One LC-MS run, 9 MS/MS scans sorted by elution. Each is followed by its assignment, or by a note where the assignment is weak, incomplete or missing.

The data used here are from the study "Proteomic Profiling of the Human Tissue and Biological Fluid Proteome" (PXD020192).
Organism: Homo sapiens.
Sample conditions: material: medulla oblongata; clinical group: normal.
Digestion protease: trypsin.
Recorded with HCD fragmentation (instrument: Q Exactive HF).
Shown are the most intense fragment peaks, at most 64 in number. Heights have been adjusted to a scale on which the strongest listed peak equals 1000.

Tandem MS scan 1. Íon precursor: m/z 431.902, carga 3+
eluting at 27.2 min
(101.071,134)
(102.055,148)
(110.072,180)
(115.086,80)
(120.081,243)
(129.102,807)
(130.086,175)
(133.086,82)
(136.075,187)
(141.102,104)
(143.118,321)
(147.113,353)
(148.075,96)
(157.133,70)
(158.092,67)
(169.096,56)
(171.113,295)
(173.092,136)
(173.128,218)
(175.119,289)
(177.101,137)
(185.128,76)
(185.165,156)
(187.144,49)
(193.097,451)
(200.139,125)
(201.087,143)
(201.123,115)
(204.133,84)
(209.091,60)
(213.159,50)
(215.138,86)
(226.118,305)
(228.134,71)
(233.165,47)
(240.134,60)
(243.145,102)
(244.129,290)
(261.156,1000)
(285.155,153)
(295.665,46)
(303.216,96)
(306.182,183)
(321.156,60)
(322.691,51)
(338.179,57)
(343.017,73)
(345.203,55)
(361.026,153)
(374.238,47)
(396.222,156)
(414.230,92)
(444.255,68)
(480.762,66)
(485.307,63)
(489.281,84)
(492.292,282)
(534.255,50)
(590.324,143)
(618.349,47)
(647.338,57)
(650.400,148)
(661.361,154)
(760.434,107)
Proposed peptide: (+57.02)-YLAEVATGEKR
How sure: possible
Alternative assignments: none
Fragment matches: a1 193.097; y1 175.119; imm(Y) 136.075; a2 306.182; y6 661.361; imm(E) 102.055; y5 590.324; y7 760.434; y2 303.216; y4 489.281; y1-NH3 158.092; y9^2+ 480.762; prec^2+ 647.338; b4 534.255; y5^2+ 295.665

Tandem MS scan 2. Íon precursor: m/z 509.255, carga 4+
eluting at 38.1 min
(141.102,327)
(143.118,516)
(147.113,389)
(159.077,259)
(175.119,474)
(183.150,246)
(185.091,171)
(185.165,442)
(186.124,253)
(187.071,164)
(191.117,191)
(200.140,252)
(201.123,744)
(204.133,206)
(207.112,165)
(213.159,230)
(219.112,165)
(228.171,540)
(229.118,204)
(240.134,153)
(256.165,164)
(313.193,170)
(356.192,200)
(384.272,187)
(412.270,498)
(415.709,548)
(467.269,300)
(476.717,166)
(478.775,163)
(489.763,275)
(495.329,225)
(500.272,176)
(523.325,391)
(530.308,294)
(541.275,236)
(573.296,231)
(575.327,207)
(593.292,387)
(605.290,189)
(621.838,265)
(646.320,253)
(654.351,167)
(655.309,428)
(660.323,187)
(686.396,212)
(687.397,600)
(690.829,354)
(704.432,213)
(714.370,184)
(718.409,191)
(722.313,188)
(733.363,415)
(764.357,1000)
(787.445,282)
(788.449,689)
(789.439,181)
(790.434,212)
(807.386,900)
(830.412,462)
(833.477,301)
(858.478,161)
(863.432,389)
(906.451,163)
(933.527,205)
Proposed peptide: (+57.02)-INAANIATDDERDKFAGR
How sure: possible
Alternative assignments: none
Fragment matches: a1 143.118; y1 175.119; y11^2+ 655.309; y12^2+ 690.829; y8^2+ 489.763; b5 541.275; b3 356.192; b6 654.351

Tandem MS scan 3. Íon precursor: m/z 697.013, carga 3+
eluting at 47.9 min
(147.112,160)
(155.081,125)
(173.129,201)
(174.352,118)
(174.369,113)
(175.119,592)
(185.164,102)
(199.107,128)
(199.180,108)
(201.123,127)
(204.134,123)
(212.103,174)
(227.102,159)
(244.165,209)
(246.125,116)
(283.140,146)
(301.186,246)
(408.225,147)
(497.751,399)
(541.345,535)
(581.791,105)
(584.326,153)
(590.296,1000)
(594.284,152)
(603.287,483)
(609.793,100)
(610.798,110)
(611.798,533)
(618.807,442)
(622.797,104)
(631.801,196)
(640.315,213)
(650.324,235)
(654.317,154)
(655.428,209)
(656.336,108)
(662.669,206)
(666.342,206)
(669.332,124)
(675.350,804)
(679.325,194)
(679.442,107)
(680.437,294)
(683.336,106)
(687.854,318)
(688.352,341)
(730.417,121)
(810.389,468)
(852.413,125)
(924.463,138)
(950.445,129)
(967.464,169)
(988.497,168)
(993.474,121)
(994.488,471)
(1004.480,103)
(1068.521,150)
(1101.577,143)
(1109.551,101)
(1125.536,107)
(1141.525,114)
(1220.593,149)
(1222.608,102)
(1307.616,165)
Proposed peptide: (+57.02)-GPTEQLVSPEPEVHDIER
How sure: unlikely
Alternative assignments: none
Fragment matches: y1 175.119; y8 994.488; y8^2+ 497.751; b2 212.103; y11 1307.616; y11^2+ 654.317; y10 1220.593; b8-NH3 852.413; y5 669.332; y10^2+ 610.798; b6 683.336

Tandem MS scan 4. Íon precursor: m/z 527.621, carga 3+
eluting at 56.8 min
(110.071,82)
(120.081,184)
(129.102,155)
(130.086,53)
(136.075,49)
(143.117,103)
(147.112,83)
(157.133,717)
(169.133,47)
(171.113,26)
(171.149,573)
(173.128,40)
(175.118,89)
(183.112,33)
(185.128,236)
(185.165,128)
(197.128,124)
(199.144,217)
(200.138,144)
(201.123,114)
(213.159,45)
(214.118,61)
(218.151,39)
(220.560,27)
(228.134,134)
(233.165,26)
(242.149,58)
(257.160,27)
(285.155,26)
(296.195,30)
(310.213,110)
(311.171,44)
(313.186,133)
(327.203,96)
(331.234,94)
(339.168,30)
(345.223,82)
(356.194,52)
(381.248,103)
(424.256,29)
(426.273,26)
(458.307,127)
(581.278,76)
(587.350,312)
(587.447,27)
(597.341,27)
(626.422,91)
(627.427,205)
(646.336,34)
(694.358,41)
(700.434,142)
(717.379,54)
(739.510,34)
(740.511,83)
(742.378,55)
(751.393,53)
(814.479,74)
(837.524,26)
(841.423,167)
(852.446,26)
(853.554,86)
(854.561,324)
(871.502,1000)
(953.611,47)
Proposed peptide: (+57.02)-ILHC(+57.02)LGLAEEIQK
How sure: unlikely
Alternative assignments: ILH(+57.02)C(+57.02)LGLAEEIQK (unlikely)
Same sequence; the site is what is uncertain.
Fragment matches (best match): y1-H2O 129.102; a1 143.117; y1 147.112; imm(H) 110.071; b4 581.278; y6 717.379; y1-NH3 130.086; b6 751.393; b5 694.358; y5 646.336; y2-H2O 257.160; b1 171.113

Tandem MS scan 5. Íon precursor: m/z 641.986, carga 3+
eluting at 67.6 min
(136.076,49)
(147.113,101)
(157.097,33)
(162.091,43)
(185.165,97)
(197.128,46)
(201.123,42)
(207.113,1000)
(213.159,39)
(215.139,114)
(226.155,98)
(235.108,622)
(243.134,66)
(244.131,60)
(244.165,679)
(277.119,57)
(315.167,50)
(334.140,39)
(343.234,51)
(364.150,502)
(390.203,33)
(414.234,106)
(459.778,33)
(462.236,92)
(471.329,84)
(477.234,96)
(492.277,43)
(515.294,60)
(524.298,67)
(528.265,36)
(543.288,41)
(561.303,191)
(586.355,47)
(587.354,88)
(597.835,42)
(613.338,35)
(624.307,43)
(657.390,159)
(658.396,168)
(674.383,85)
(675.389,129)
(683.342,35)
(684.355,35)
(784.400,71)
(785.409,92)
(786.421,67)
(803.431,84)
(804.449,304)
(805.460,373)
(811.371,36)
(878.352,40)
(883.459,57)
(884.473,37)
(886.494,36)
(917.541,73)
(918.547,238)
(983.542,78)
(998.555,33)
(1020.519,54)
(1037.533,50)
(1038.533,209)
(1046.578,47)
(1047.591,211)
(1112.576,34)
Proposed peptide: (+57.02)-GSDHSASLEPGELAELVR
How sure: unlikely
Alternative assignments: GSDH(+57.02)SASLEPGELAELVR (unlikely)
Same sequence; the site is what is uncertain.
Fragment matches (best match): y5 587.354; y9 983.542; y9^2+ 492.277; y8 886.494; y11^2+ 613.338; y10 1112.576

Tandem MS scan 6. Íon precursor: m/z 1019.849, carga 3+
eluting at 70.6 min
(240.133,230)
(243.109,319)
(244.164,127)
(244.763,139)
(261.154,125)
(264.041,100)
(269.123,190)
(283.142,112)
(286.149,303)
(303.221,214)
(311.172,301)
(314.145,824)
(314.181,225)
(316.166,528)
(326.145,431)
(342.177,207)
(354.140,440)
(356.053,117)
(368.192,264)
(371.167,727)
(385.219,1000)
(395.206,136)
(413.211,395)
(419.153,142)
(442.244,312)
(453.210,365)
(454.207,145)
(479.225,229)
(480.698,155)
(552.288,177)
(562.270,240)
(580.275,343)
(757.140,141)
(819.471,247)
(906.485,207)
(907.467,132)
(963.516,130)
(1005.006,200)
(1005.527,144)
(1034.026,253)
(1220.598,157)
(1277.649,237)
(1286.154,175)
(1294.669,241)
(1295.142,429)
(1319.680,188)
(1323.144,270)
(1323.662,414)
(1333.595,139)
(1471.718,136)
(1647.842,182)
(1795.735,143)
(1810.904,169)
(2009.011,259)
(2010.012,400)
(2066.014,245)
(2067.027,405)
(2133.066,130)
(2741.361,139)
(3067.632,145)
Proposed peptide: (+57.02)-AGGAGVPAFYTPTGYGTLVQEGGSPIKYNK
How sure: unlikely
Alternative assignments: none
Fragment matches: b4 314.145; b5 371.167; y19 isotope 2010.012; int. PAFYT 580.275; b3 243.109; a4 286.149; y19 2009.011; y24^2+ 1294.669; int. PAFY 479.225; y8 906.485; y19^2+ 1005.006; y12 1319.680; y24-NH3^2+ 1286.154; y17 1810.904; y11 1220.598; y9 963.516; y2 261.154

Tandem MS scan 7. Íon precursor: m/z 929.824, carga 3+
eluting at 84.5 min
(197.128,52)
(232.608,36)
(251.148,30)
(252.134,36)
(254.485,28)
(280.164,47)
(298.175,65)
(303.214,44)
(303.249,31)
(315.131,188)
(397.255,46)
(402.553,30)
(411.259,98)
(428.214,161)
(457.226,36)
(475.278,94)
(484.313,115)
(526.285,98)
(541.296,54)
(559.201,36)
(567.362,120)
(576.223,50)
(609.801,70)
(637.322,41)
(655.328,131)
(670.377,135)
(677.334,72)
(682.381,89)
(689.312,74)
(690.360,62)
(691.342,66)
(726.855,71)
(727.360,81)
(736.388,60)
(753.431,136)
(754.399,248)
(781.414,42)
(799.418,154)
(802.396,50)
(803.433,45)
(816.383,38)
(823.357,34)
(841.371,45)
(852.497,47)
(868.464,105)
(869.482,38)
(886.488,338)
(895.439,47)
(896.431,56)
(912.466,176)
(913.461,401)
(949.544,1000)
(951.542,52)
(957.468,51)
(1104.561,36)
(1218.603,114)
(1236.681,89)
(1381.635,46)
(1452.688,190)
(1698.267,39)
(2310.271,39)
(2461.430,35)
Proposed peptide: (+57.02)-GAEILADTFKDYAVSTVPVADGLHLK
How sure: possible
Alternative assignments: GAE(+57.02)ILADTFKDYAVSTVPVADGLHLK (unlikely)
Same sequence; the site is what is uncertain.
Fragment matches (best match): y9 949.544; b13 1452.688; b3 315.131; b4 428.214; y7 753.431; y5 567.362; b11 1218.603; y9^2+ 475.278; y12 1236.681; y6 682.381; b7 727.360; b13^2+ 726.855; b11^2+ 609.801; b12^2+ 691.342; int. TVP 298.175; y7-NH3 736.388; b5 541.296; int. VP 197.128; b9-H2O 957.468; int. TVP-H2O 280.164; y8 852.497; y3 397.255; int. LH 251.148

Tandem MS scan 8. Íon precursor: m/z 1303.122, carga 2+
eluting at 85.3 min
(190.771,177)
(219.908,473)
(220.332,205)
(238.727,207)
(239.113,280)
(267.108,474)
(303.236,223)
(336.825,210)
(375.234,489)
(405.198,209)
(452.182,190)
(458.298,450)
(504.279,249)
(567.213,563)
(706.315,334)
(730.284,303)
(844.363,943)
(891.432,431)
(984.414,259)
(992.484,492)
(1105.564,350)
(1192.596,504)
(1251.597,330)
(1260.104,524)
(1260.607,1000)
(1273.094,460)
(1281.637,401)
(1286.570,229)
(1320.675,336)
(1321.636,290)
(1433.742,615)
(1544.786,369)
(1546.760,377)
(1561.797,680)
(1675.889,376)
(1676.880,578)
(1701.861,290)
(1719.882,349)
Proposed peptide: HEANDYRRQ(+0.98)LQSLTC(+57.02)DLESLR
How sure: possible
Alternative assignments: HEANDYRRQLQSLTC(+57.02)DLESLR with an M+1 precursor (unlikely); HEANDYRRQLQ(+0.98)SLTC(+57.02)DLESLR (unlikely)
Either deamidation, or the instrument picked a heavier isotope.
Fragment matches (best match): b5 567.213; y3 375.234; b2 267.108; y13-NH3 1546.760; y14 1719.882; b6 730.284; y14-H2O 1701.861; y11 1321.636; a2 239.113; y4 504.279; b4 452.182

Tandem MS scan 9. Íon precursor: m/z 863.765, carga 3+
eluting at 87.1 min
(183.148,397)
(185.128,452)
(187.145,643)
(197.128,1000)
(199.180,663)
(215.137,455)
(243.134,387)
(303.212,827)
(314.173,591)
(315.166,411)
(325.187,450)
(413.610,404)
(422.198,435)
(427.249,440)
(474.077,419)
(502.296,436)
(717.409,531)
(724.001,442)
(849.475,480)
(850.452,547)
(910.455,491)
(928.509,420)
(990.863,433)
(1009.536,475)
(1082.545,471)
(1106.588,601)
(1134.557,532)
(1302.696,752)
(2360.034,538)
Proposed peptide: none found